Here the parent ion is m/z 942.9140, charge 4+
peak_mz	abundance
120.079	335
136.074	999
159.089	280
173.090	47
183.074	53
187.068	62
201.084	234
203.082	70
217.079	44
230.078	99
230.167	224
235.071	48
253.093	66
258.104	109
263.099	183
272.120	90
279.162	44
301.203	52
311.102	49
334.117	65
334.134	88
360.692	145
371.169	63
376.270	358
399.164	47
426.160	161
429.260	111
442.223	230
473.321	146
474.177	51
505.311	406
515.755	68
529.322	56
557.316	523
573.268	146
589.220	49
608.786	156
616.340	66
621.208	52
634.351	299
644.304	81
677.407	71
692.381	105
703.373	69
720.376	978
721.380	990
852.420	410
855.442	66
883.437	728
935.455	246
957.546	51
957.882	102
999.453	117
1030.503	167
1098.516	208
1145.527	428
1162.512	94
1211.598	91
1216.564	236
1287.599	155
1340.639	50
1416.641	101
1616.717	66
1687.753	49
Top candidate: (+229.16)-AQQYYFDAAEAEAWM(+15.99)SEQELYM(+15.99)MSEEK(+229.16), probability 98%
Elemental formula: C160[13C]8H244N34[15N]2O56S3; Theoretical neutral mass: 3767.6723 Da; Matched intensity: 86%; Protein's organism: Mus musculus; Neutral mass: 3767.627 Da
Assigned peaks: imm. Y at 136.074; y4 at 721.380; b4 at 720.376; b5 at 883.437; b3 at 557.316; b7 at 1145.527; y5 at 852.420; y2 at 505.311; y1 at 376.270; imm. F at 120.079; y3 at 634.351; imm. W at 159.089; y6-CH4SO at 935.455; b8 at 1216.564; internal-AE at 201.084; cleaved tag at 230.167; y7-CH4SO at 1098.516; internal-FD at 263.099; b6 at 1030.503; internal-YFD at 426.160; b9 at 1287.599; y6 at 999.453; b2 at 429.260; internal-EQ at 258.104; a4 at 692.381; b10 at 1416.641; y7 at 1162.512; y8-CH4SO at 1211.598; internal-AAE at 272.120; internal-FDA at 334.134; y4-H2O at 703.373; y3-H2O at 616.340; a5 at 855.442; b12 at 1616.717; internal-WM(+15.99) at 334.117; internal-DA at 187.068; a3 at 529.322; internal-AE-H2O at 183.074; b1 at 301.203; internal-SEQE at 474.177; y9-CH4SO at 1340.639; internal-YM(+15.99) at 311.102; b13 at 1687.753; internal-YYFD at 589.220; internal-M(+15.99)S at 235.071; internal-AE-CO at 173.090; internal-SE at 217.079

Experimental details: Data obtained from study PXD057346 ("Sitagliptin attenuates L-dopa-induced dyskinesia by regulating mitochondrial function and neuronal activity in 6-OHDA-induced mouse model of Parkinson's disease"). The sample originates from Mus musculus. The study tests whether sitagliptin, an antidiabetic drug, reduces L-dopa-induced dyskinesia in a mouse model of Parkinson's disease made by unilateral 6-OHDA lesion. Lesioned mice received L-dopa with vehicle or with sitagliptin for 11 days, and striatal proteomes were compared by TMT 11-plex labelling with high-pH fractionation. The sample: run type: fraction series; material: striatum; mixed conditions: vehicle + L-dopa and sitagliptin + L-dopa; fraction: fraction 05. The proteins underwent trypsin digestion. Note that the data were acquired on Orbitrap Exploris 240 with HCD fragmentation.